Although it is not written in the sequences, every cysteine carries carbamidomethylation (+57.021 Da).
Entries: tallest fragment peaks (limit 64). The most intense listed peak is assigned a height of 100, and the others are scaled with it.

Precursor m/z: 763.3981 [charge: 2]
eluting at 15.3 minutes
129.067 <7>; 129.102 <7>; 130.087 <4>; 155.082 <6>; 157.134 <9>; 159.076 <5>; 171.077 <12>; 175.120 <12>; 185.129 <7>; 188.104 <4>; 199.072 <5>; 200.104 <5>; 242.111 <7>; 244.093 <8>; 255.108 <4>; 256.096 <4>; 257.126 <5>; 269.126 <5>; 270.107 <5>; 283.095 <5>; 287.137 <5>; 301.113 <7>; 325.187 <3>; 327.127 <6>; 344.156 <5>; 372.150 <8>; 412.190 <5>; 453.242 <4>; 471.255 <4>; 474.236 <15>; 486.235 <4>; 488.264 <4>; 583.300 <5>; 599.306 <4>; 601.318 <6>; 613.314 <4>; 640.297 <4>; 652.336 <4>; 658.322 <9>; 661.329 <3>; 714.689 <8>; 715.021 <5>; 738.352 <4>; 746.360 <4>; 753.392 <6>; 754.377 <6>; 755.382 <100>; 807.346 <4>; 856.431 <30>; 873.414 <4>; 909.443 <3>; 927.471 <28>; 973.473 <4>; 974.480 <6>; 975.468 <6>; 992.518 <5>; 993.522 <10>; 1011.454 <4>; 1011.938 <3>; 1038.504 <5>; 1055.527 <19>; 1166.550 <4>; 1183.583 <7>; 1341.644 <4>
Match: AIGTQQATPGPANSGR [0.99]
Formula: C62H104N22O23
Error: +11.3 ppm
Share of listed intensity explained: 59%
Specificity: one end was not made by the enzyme
Stretches of unproven order: A1-I2, G3-T4, G10-G15
Explained peaks:
  175.120 y1
  658.322 y7
  755.382 y8
  856.431 y9
  927.471 y10
  1055.527 y11
  1183.583 y12
  1341.644 y14
  185.129 b2
  471.255 b5
  583.300 y6-H2O
  738.352 y8-NH3
  1038.504 y11-NH3
  1166.550 y12-NH3
  325.187 b4-H2O
  453.242 b5-H2O
  652.336 b7-H2O
  753.392 b8-H2O
  157.134 a2
  754.377 precursor-H2O++
  155.082 internal PG
  159.076 internal GT
  200.104 internal QA
  257.126 internal QQ
  269.126 internal GTQ-H2O
  287.137 internal GTQ

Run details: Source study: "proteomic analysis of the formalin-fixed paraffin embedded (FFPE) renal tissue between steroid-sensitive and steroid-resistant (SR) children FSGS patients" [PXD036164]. The sample analysed here came from Homo sapiens. Sample conditions: material: kidney biopsy, formalin-fixed paraffin-embedded; clinical group: focal segmental glomerulosclerosis (children). The digestion used trypsin. Fragmentation was carried out by HCD, with Q Exactive HF as the instrument.